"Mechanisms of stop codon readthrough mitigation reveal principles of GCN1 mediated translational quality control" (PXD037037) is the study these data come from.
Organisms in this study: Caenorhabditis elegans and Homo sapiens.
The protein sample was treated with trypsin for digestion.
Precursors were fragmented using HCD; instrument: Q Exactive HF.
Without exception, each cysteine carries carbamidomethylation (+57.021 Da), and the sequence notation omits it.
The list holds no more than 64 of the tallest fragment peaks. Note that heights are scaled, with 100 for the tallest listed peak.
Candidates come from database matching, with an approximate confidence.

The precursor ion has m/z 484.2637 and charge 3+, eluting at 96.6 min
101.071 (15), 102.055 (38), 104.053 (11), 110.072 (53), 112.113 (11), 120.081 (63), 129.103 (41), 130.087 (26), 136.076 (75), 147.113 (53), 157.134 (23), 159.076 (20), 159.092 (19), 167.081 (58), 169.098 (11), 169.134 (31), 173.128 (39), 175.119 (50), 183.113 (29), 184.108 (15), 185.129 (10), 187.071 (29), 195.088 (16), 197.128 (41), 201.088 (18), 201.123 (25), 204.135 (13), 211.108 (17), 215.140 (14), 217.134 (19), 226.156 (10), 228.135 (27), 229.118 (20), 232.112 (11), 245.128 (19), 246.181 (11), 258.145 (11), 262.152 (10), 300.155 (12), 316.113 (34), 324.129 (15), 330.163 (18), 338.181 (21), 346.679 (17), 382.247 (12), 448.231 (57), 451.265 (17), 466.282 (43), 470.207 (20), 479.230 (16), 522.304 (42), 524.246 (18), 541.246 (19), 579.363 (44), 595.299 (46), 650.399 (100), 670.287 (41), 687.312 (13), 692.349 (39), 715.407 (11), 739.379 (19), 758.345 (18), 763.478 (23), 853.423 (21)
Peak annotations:
101.071: a1+
102.055: immonium E
104.053: immonium M
129.103: y1-H2O+
130.087: y1-NH3+
136.076: immonium Y
147.113: y1+
232.112: a2+
300.155: int. LDA
316.113: int. DAE
382.247: y6++
466.282: y3+
470.207: b4-H2O+
541.246: b5-H2O+
579.363: y4+
650.399: y5+
670.287: b6-H2O+
763.478: y6+
First choice: QMLDAEIAIYRK - high, 90%
Formula: C64H107N17O19S | Explained intensity: 36% | Cleavages seen: 5 of 11 | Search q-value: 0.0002 | Species: Caenorhabditis elegans | Measured neutral mass: 1449.769 Da